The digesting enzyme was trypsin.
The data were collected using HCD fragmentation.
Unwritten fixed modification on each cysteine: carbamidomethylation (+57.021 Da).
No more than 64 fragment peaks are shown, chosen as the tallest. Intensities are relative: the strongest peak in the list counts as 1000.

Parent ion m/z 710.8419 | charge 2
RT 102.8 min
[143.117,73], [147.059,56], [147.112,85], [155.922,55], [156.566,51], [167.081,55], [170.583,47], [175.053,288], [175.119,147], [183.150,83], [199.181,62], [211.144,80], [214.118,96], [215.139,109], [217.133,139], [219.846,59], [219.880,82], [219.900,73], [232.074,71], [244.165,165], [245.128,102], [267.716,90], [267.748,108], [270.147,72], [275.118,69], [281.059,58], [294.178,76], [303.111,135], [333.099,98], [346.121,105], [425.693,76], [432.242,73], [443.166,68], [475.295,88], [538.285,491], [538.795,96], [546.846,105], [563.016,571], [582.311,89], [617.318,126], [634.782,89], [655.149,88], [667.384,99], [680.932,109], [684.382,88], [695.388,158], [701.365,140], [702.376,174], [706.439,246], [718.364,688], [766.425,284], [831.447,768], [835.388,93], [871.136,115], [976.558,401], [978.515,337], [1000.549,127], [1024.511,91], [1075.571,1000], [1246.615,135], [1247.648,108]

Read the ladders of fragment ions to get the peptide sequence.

For the precursor at m/z 710.8419 in charge state 2+, the neutral mass is 1419.669 Da.

Stepping through the y ions from the C-terminus, beginning from water plus a proton (19.018):
y1 175.119: +156.101 = R
y? 617.318: +442.199 = a gap that this step does not resolve
y? 718.364: +101.046 = T
y? 831.447: +113.083 = L/I
y? 978.515: +147.068 = F
y? 1075.571: +97.056 = P
Interval from the last y ion to the full peptide (MH+): 345.11 = a gap that this step does not resolve

b ladder as read from the N-terminus, with a proton (1.007) as the base:
b? 175.053: +174.046 = perhaps S + S
b? 232.074: +57.021 = G
b? 346.121: +114.047 = N
b? 443.166: +97.045 = P

From these steps alone: [gap 174.046]GNPFLT[gap 442.199]R. Read L as L or I.

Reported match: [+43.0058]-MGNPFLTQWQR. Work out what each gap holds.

[+43.0058]-M weighs 174.046, for the gap of 174.046.
QWQ weighs 442.196, for the gap of 442.199.
Total: 1419.672 Da calculated, 1419.669 Da from the precursor.

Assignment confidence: 0.99
Matched peaks: 147.06 [a1]; 175.05 [b1]; 175.12 [y1]; 215.14 [internal-LT]; 217.13 [internal-PF-28]; 232.07 [b2]; 245.13 [internal-PF]; 346.12 [b3]; 443.17 [b4]; 538.29 [y8^2]; 617.32 [y4]; 718.36 [y5]; 831.45 [y6]; 978.52 [y7]; 1075.57 [y8]; 1246.62 [y10]